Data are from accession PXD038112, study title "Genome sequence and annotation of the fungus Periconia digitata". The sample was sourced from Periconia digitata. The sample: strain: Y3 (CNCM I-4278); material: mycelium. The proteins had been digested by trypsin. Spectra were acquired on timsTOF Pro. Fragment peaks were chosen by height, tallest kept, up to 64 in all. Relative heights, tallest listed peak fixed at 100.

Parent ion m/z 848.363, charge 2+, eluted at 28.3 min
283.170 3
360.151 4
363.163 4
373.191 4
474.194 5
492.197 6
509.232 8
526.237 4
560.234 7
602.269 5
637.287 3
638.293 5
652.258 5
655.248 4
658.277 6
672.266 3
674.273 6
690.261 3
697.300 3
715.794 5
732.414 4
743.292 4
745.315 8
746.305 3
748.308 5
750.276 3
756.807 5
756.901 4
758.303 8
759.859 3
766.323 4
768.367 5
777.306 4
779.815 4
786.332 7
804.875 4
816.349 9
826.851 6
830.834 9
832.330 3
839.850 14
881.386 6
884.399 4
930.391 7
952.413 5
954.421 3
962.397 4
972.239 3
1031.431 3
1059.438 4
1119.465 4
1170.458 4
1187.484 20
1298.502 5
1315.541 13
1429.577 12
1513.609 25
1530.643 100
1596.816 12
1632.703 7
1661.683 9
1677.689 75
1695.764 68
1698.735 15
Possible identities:
1. FPDAENAANEQQNTF [very high]
Modified residues: none
Molecular formula: C72H102N20O28
Calculated mass: 1694.7172 Da
Explained intensity: 44%
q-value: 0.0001
Source protein: Cell division control protein 48 (PDIGIT_LOCUS14113, A0A9W4XYZ5)
Protein positions: 794-808
Organism: Periconia digitata
Order taken from the database: F1-D3, A4-E5
Annotated peaks:
b3: 360.151
y3-H2O: 363.163
y4-NH3: 492.197
y4: 509.232
b5: 560.234
y5: 637.287
b6: 674.273
b7: 745.315
y6-H2O: 748.308
y6: 766.323
b8: 816.349
precursor-NH3^2: 839.850
b9: 930.391
a10: 1031.431
b10: 1059.438
y10-NH3: 1119.465
b11-NH3: 1170.458
b11: 1187.484
b12-NH3: 1298.502
b12: 1315.541
b13: 1429.577
b14-NH3: 1513.609
b14: 1530.643